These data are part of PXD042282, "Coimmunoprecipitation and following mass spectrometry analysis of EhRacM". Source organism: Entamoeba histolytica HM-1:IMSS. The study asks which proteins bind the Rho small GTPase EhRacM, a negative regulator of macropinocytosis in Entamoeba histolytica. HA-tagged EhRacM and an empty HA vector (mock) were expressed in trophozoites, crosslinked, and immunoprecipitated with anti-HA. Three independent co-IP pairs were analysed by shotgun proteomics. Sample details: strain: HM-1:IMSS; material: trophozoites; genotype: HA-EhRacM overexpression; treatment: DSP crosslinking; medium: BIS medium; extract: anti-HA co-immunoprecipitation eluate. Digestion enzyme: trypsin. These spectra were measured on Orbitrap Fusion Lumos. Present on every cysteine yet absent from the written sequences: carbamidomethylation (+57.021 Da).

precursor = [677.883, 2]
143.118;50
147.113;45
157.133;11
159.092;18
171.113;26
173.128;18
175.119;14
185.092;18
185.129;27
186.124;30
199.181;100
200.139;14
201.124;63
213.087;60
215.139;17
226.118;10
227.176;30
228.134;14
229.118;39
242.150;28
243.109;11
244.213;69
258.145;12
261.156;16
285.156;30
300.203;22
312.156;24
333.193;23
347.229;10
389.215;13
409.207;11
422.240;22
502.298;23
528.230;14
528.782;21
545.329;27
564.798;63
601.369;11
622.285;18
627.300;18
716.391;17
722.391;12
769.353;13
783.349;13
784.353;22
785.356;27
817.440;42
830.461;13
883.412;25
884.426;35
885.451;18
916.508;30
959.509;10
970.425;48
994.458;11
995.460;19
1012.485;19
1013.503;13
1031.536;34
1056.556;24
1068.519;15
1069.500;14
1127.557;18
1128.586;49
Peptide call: IIPDVTDVIQNK (prob. 0.99)
Modified residues: none; Explained intensity: 32%; Bond coverage: 10 of 11; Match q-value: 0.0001; Protein: Sec1 family protein (EHI_000910, A0A8U0WP25); Protein's organism: Entamoeba histolytica; Order not shown by the fragments: none
Labelled peaks:
147.113  y1
261.156  y2
389.215  y3
502.298  y4
601.369  y5
716.391  y6
817.440  y7
916.508  y8
1031.536  y9
1128.586  y10
564.798  y10++
227.176  b2
199.181  a2
312.156  internal PDV
528.230  internal PDVTD
627.300  internal PDVTDV